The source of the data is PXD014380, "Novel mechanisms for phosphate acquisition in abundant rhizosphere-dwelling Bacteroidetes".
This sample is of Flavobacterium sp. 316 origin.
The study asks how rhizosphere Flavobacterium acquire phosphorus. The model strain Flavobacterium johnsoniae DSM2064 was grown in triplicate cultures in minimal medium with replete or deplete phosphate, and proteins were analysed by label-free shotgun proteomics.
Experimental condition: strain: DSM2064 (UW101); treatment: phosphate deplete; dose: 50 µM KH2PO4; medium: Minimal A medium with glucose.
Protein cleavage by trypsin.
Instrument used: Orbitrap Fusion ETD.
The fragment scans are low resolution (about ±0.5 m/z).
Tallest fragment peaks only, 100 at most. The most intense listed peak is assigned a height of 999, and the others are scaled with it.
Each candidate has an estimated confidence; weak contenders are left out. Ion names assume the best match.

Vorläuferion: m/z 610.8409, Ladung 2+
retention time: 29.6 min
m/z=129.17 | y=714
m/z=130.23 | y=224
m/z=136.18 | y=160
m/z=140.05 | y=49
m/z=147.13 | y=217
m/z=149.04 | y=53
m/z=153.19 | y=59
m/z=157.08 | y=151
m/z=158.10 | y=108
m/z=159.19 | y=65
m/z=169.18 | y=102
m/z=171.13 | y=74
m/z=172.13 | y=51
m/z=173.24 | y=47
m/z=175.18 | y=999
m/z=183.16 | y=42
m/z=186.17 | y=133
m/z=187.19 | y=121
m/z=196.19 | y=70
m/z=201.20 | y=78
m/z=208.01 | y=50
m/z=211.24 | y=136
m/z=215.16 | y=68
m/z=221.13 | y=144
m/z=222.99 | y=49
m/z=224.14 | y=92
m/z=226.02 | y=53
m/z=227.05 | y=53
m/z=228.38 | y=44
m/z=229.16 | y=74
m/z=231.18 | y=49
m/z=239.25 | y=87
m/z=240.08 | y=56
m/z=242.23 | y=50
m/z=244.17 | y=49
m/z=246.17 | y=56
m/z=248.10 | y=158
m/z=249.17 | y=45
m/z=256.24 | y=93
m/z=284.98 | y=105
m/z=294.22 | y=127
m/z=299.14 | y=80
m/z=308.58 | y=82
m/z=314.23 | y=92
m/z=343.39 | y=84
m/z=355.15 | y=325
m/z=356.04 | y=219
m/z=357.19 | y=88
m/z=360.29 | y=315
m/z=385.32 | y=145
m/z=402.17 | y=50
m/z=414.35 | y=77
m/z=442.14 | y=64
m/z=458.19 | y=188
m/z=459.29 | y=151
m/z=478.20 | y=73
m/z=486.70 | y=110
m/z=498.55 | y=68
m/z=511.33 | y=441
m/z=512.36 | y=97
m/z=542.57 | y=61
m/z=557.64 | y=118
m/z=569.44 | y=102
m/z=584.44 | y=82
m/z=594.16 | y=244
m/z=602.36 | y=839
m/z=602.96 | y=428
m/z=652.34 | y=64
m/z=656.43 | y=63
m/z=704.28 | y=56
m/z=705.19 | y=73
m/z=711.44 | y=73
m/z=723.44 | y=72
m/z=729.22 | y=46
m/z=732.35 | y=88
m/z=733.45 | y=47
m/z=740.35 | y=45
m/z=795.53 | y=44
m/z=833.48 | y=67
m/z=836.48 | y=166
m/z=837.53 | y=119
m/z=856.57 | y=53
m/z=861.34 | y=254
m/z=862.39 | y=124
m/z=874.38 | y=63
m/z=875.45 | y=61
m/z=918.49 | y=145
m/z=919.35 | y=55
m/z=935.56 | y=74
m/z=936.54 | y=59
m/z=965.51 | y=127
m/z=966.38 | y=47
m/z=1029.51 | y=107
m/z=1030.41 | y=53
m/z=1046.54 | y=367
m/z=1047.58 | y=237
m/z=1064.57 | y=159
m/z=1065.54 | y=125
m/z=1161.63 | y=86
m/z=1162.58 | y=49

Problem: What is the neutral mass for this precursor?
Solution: Result 1219.667 Da; calc: (m/z − 1.00728) × 2.

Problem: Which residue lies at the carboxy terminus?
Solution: Arginine [R].

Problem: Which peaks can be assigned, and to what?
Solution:
m/z 175.18: y(1)
m/z 360.29: y(3)
m/z 652.34: y(5)
m/z 723.44: y(6)
m/z 836.48: y(7)
m/z 965.51: y(8)
m/z 1064.57: y(9)
m/z 256.24: b(2)
m/z 385.32: b(3)
m/z 569.44: b(5)
m/z 732.35: b(6)
m/z 861.34: b(7)
m/z 918.49: b(8)
m/z 1046.54: b(9)
m/z 157.08: y(1)-18
m/z 239.25: b(2)-17
m/z 1029.51: b(9)-17
m/z 129.17: a(1)
m/z 833.48: a(7)
m/z 136.18: Y immonium
m/z 733.45: b(6)+i
m/z 862.39: b(7)+i
m/z 919.35: b(8)+i
m/z 966.38: y(8)+i
m/z 1030.41: b(9)-17+i
m/z 1065.54: y(9)+i

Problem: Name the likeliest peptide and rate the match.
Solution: RVELAYEGKR
Assignment confidence: firm, 99%
Also possible: none found

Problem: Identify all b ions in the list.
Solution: b2, b3, b5, b6, b7, b8 and b9.

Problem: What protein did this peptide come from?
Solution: SusD family protein (BB050_03336, A0AAC9D2K0, Flavobacterium anhuiense), residues 511 to 520 (other genes whose proteins hold it: 2).